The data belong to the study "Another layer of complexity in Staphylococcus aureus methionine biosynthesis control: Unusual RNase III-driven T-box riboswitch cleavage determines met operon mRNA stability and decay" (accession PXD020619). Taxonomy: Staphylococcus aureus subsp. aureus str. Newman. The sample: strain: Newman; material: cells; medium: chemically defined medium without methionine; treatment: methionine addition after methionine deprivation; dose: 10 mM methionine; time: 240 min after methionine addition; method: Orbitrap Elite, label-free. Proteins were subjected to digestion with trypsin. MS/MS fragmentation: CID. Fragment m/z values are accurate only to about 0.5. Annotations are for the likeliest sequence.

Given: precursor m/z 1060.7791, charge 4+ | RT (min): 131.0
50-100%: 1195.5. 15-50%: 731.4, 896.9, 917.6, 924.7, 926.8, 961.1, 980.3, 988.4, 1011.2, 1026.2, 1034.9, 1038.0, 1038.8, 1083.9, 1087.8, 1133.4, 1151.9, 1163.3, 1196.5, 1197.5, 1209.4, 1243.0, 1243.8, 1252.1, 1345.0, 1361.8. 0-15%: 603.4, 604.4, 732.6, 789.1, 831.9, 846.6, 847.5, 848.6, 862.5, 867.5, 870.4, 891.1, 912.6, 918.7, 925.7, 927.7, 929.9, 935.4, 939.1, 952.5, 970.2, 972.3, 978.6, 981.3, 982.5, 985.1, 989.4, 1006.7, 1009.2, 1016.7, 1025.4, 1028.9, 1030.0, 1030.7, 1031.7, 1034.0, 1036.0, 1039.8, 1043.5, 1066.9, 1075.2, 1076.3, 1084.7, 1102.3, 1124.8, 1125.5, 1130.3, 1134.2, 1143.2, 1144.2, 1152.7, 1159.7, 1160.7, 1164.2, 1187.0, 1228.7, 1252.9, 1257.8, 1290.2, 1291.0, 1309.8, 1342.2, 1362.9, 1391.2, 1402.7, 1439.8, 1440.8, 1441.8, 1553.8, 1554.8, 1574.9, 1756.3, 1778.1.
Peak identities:
603.4	y4
731.4	y5 +K
846.6	y6 +D
917.6	y7 +A
1030.7	y8 +I
1159.7	y9 +E
1361.8	y11 +AM
1574.9	y13 +NV
988.4	y16²⁺ +QWS
1038.0	y17²⁺ +V
1151.9	y19²⁺ +QV
1252.1	y21²⁺ +IS
1163.3	y29³⁺
867.5	b8
980.3	b9 +I
1553.8	b14
926.8	b16²⁺ +K(cam)I
970.2	b17²⁺ +S
1034.0	b18²⁺ +Q
1083.9	b19²⁺ +V
1133.4	b20²⁺ +V
1290.2	b22²⁺ +QW
952.5	a9
1087.8	y18²⁺ or y27³⁺
1195.5	b11 or y20²⁺
732.6	y5 M+1
847.5	y6 M+1
918.7	y7 M+1
981.3	b9 M+1
1362.9	y11 M+1
1554.8	b14 M+1
Peptide matches: {"VTNSITHNISQNEDK(cam)ISQVVQWSNVAMEIADKWQNR": "60%", "VTNSITHNISQNED(cam)KISQVVQWSNVAMEIADKWQNR": "5%", "VTNSITHNISQNE(cam)DKISQVVQWSNVAMEIADKWQNR": "5%", "VTNSITH(cam)NISQNEDKISQVVQWSNVAMEIADKWQNR": "5%"}
The peaks do not settle the modification site.
Observed mass: 4239.087 Da